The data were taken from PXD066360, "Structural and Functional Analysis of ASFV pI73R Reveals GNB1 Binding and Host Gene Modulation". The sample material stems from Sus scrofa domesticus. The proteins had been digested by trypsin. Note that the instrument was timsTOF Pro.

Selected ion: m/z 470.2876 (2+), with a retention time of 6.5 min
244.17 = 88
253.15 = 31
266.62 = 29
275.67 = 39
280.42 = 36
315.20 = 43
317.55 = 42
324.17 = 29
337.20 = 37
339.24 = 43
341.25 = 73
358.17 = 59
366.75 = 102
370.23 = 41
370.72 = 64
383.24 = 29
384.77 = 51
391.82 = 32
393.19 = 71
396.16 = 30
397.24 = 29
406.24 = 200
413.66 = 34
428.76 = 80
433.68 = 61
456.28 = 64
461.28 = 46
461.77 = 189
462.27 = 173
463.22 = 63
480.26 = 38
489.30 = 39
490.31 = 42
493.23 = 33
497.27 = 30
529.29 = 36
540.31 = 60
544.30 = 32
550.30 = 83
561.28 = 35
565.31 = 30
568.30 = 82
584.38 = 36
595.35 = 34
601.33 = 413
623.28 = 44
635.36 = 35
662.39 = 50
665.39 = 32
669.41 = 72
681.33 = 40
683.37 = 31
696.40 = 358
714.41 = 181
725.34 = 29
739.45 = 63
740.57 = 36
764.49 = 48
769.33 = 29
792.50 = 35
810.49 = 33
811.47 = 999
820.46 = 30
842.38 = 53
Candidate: KPLGTQAPK
Reliability: near certain
Competing matches: nothing close
Elemental formula: C42H74N12O12; Precursor error: +6.1 ppm; Share of listed intensity explained: 52%; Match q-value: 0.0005; Stretches of unproven order: G4-Q6, P8-K9
Annotation:
244.17 = 88 [y(2)]
253.15 = 31 [?]
266.62 = 29 [?]
275.67 = 39 [?]
280.42 = 36 [?]
315.20 = 43 [y(3)]
317.55 = 42 [?]
324.17 = 29 [?]
337.20 = 37 [?]
339.24 = 43 [b(3)]
341.25 = 73 [?]
358.17 = 59 [int. GTQA]
366.75 = 102 [?]
370.23 = 41 [?]
370.72 = 64 [?]
383.24 = 29 [?]
384.77 = 51 [?]
391.82 = 32 [?]
393.19 = 71 [?]
396.16 = 30 [?]
397.24 = 29 [?]
406.24 = 200 [y(8)++]
413.66 = 34 [?]
428.76 = 80 [?]
433.68 = 61 [?]
456.28 = 64 [?]
461.28 = 46 [precursor-H2O++]
461.77 = 189 [precursor-NH3++]
462.27 = 173 [?]
463.22 = 63 [?]
480.26 = 38 [?]
489.30 = 39 [?]
490.31 = 42 [?]
493.23 = 33 [?]
497.27 = 30 [int. PLGTQ]
529.29 = 36 [?]
540.31 = 60 [?]
544.30 = 32 [?]
550.30 = 83 [?]
561.28 = 35 [?]
565.31 = 30 [?]
568.30 = 82 [?]
584.38 = 36 [?]
595.35 = 34 [?]
601.33 = 413 [y(6)]
623.28 = 44 [?]
635.36 = 35 [?]
662.39 = 50 [?]
665.39 = 32 [?]
669.41 = 72 [?]
681.33 = 40 [?]
683.37 = 31 [?]
696.40 = 358 [b(7)]
714.41 = 181 [y(7)]
725.34 = 29 [?]
739.45 = 63 [?]
740.57 = 36 [?]
764.49 = 48 [?]
769.33 = 29 [?]
792.50 = 35 [?]
810.49 = 33 [?]
811.47 = 999 [y(8)]
820.46 = 30 [?]
842.38 = 53 [?]